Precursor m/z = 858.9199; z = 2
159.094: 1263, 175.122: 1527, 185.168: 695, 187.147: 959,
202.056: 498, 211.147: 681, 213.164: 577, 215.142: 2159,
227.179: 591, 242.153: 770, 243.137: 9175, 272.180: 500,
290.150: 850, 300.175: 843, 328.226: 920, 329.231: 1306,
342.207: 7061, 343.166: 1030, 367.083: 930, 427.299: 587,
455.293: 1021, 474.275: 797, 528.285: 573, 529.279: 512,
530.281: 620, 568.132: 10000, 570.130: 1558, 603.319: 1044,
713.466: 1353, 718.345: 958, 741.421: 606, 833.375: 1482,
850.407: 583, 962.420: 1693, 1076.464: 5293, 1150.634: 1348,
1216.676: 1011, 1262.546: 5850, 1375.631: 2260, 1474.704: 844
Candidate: IEVLWNEDDEAIDR 99%
Modified residues: none
Chemical formula: C74H113N19O28
Error: +14.6 ppm
Assigned peaks: 159.094 immonium W, 175.122 y1, 185.168 int. VL-CO, 213.164 int. VL, 215.142 a2, 243.137 b2, 272.180 int. LW-CO, 290.150 y2, 300.175 int. LW, 342.207 b3, 427.299 a4, 455.293 b4, 474.275 y4, 528.285 int. EVLW, 603.319 y5, 718.345 y6, 833.375 y7, 850.407 precursor-NH3 2+, 962.420 y8, 1076.464 y9, 1262.546 y10, 1375.631 y11, 1474.704 y12

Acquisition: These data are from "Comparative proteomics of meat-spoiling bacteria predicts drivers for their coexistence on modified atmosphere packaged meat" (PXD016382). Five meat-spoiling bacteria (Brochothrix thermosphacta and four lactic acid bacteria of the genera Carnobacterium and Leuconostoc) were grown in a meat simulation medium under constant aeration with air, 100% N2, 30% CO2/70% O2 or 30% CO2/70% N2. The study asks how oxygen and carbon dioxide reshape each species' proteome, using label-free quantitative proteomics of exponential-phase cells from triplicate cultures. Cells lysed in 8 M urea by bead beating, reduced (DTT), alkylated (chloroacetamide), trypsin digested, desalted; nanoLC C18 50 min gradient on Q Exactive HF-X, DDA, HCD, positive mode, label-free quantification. Recorded for this sample: material: bacterial cells; medium: meat simulation medium; time: exponential growth phase. Digestion enzyme: trypsin. The measurements used Q Exactive HF-X as the mass spectrometer and HCD for fragmentation.